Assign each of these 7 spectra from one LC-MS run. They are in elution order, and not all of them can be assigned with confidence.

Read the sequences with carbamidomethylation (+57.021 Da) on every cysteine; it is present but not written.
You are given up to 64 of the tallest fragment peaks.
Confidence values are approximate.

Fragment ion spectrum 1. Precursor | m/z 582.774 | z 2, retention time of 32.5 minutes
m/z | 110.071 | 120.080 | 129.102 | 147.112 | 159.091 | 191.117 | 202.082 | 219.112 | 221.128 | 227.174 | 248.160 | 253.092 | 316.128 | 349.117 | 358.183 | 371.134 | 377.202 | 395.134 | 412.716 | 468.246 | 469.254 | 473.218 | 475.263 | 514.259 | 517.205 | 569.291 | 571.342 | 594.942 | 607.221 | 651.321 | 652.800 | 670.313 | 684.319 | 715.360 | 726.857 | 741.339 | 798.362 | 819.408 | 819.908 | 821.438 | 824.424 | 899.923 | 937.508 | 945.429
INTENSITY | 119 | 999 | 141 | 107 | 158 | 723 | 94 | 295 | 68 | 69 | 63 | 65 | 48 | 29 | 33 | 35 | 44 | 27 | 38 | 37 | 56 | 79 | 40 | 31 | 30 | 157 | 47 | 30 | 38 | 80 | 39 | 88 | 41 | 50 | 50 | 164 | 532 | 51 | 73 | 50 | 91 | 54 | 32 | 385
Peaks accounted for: {"120.08": "imm. F", "129.10": "y1-18", "147.11": "y1", "191.12": "a2", "219.11": "b2", "248.16": "y2", "468.25": "y4", "473.22": "y9^2", "569.29": "y5", "684.32": "y6", "741.34": "y7", "798.36": "y8", "945.43": "y9"}
Peptide candidates:
  AFFGGDTGYTK selected as M+1 99%

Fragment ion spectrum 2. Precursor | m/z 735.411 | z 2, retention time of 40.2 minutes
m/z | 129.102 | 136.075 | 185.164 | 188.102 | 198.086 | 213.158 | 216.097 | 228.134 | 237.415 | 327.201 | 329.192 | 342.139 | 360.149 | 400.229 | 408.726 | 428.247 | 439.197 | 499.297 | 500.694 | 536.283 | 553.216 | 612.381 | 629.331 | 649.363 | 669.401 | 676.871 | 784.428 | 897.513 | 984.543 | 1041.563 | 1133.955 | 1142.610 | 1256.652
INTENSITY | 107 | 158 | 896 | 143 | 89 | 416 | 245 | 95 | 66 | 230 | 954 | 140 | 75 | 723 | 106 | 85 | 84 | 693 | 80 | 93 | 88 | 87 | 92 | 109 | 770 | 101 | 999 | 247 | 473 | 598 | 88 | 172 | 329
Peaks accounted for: {"185.16": "a2", "188.10": "int(NT-28)", "198.09": "int(NT-18)", "213.16": "b2", "216.10": "int(NT)", "228.13": "int(IN)", "327.20": "b3", "329.19": "y3", "360.15": "int(NTGS)", "400.23": "y4", "428.25": "b4", "499.30": "y5", "612.38": "y6", "669.40": "y7", "784.43": "y8", "897.51": "y9", "984.54": "y10", "1041.56": "y11", "1142.61": "y12", "1256.65": "y13"}
Peptide candidates:
  VINTGSIDGIVAPGR selected as M+1 99%

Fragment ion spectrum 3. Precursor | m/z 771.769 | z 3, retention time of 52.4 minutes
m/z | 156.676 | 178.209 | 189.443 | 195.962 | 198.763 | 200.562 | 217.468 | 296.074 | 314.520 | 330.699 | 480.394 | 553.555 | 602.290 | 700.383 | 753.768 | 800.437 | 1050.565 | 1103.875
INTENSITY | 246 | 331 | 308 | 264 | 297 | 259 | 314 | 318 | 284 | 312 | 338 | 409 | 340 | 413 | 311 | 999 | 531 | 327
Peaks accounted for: {"700.38": "b14^2", "800.44": "y6", "1050.57": "y8"}
Peptide candidates:
  VLTTLAAHDGVALHLPTLWQR selected as M+1 60%

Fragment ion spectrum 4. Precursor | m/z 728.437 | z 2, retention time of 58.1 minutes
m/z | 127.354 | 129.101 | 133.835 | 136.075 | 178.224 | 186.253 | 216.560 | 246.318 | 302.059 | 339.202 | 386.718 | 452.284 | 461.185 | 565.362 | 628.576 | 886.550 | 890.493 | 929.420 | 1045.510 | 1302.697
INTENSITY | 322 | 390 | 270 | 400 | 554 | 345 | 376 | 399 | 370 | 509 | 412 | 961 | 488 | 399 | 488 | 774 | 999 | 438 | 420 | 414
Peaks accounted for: {"129.10": "y1-18", "339.20": "int(PLQ)", "452.28": "b4", "565.36": "b5", "890.49": "y8"}
Peptide candidates:
  LPLQIPM(ox)ITTALK selected as M+1 35%

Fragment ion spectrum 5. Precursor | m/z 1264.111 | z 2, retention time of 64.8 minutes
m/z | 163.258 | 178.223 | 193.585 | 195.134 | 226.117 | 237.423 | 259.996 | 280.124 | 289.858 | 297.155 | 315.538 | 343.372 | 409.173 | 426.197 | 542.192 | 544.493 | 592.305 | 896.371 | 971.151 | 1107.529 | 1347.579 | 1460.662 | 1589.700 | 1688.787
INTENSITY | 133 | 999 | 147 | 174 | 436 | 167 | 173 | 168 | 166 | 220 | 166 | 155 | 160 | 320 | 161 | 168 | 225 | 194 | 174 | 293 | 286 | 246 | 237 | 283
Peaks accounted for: {"297.16": "int(PQA)", "426.20": "int(PQAE)", "592.31": "b6-18", "1347.58": "y11", "1460.66": "y12", "1589.70": "y13", "1688.79": "y14"}
Peptide candidates:
  EALPQAEVVELDEDDDIEEVLR selected as M+1 60%

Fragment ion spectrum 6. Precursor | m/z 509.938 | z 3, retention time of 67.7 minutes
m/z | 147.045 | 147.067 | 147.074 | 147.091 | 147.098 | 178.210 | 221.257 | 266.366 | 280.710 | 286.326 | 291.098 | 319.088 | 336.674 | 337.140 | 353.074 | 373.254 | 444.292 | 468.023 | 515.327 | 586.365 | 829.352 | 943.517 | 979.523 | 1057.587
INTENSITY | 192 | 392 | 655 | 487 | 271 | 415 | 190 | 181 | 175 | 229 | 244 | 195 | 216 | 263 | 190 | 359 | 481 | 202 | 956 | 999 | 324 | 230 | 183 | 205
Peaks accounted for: {"373.25": "y3", "444.29": "y4", "515.33": "y5", "586.37": "y6", "829.35": "b8", "943.52": "y9"}
Peptide candidates:
  ADDAVIDELAAAVVR 90%

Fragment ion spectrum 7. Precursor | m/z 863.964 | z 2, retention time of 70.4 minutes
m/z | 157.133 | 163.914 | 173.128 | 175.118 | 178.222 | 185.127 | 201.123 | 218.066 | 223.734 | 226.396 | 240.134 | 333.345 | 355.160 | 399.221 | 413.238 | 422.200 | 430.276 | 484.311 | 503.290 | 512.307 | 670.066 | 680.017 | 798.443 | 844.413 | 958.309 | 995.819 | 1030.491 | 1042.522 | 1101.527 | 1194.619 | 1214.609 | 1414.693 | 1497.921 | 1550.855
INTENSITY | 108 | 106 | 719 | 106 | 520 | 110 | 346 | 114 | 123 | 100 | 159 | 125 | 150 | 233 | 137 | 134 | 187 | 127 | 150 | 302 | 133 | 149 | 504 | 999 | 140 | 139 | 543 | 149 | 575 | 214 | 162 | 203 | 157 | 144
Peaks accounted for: {"157.13": "a2", "175.12": "y1", "185.13": "b2", "399.22": "int(DVLA)", "413.24": "b4", "484.31": "a5", "503.29": "y5", "512.31": "b5", "844.41": "y8", "1030.49": "y9", "1101.53": "y10", "1214.61": "y11"}
Peptide candidates:
  ALLDVLAWPEDSVAAR selected as M+1 99%

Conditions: The sample was prepared from Mycolicibacterium smegmatis. The sample: material: cells; genotype: wild type (untagged); time: stationary phase (24 h); medium: Middlebrook 7H9 with 0.2% glycerol and 0.05% Tween 80; extract: anti-FLAG immunoprecipitation eluate. Cleavage enzyme: trypsin. How were the spectra acquired? On Orbitrap Fusion Lumos, using HCD.